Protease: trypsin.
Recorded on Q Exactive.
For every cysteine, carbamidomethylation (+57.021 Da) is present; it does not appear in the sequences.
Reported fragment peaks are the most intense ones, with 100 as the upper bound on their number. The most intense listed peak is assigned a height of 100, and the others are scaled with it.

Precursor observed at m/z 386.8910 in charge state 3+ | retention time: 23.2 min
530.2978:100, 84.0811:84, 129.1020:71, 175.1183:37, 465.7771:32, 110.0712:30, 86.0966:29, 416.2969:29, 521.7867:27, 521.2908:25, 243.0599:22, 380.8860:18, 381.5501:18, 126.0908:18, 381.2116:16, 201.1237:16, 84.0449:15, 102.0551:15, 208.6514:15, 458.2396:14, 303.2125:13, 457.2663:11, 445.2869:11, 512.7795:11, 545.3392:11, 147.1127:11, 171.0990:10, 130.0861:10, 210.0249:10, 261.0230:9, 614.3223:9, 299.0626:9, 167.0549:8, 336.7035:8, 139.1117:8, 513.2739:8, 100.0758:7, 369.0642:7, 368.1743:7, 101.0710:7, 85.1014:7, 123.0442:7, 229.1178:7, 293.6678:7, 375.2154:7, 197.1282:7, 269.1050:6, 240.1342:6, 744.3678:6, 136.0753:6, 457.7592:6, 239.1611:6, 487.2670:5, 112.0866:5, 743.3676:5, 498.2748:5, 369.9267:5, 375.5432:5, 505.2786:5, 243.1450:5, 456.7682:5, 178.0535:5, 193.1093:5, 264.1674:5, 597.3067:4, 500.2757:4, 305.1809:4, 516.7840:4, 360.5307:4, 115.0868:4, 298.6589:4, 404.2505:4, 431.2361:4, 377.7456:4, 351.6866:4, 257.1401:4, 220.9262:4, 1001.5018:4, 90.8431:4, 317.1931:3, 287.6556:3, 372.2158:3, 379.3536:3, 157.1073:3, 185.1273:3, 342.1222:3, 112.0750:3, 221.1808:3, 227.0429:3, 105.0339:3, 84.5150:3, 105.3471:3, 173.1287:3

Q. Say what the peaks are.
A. 175.1183 y1 | 303.2125 y2 | 416.2969 y3 | 208.6514 y3^2+ | 545.3392 y4 | 465.7771 y7^2+ | 530.2978 y8^2+ | 229.1178 b2 | 513.2739 b4 | 257.1401 b4^2+ | 614.3223 b5 | 743.3676 b6 | 157.1073 y1-18 | 264.1674 y4-18^2+ | 456.7682 y7-18^2+ | 457.2663 y7-17^2+ | 521.2908 y8-18^2+ | 521.7867 y8-17^2+ | 298.6589 b5-18^2+ | 201.1237 a2 | 380.8860 p-18^3+ | 381.2116 p-17^3+ | 84.0449 imm. E-18 | 84.0811 imm. K-17 | 86.0966 imm. L/I | 101.0710 imm. Q | 102.0551 imm. E | 112.0866 imm. R-17

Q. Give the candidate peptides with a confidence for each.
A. VERQTELKR 99%

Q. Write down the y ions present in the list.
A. y1, y2, y3, y4, y7 and y8.

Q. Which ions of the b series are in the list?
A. b2, b4, b5 and b6.